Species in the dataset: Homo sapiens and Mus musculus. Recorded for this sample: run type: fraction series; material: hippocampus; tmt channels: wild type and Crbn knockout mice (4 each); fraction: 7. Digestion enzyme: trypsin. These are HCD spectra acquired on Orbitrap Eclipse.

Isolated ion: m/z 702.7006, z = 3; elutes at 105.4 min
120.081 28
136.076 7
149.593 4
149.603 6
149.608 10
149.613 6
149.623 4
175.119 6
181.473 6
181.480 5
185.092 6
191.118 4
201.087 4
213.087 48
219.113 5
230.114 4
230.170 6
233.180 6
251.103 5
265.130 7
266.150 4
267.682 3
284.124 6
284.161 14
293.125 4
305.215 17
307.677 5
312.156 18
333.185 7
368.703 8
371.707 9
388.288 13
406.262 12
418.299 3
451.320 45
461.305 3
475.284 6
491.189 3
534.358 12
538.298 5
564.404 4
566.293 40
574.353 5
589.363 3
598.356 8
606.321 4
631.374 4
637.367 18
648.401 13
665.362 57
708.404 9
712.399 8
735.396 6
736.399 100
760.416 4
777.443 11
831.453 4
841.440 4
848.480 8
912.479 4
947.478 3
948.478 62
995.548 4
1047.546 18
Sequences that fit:
1) (tmtpro)-TC(cam)VAPDVFAENM(ox)K(tmtpro) - 0.99
Modifications: a TMTpro tag on the N-terminus, carbamidomethylation on C2, oxidation on M12 and a TMTpro tag on K13; Chemical formula: C79[13C]14H150N18[15N]4O28S2; Theoretical neutral mass: 2105.0782 Da; Mass error: +0.8 ppm; Bonds covered: 11 of 12; Protein: Hydroxymethylglutaryl-CoA synthase, cytoplasmic (Hmgcs1, Q8JZK9); Position in protein: 416-428; Measured neutral mass: 2105.080 Da; Stretches of unproven order: P5-D6
What each peak is: 120.081: imm(F) | 185.092: internal-PD-CO | 191.118: internal-FA-CO | 201.087: internal-AE | 213.087: internal-PD | 219.113: internal-FA | 284.124: internal-APD | 305.215: whole tag | 312.156: internal-PDV | 406.262: b1 | 451.320: y1 | 534.358: y2-CH4SO | 538.298: a2 | 566.293: b2 | 598.356: y2 | 637.367: a3 | 648.401: y3-CH4SO | 665.362: b3 | 708.404: a4 | 712.399: y3 | 736.399: b4 | 777.443: y4-CH4SO | 841.440: y4 | 848.480: y5-CH4SO | 912.479: y5 | 948.478: b6 | 995.548: y6-CH4SO | 1047.546: b7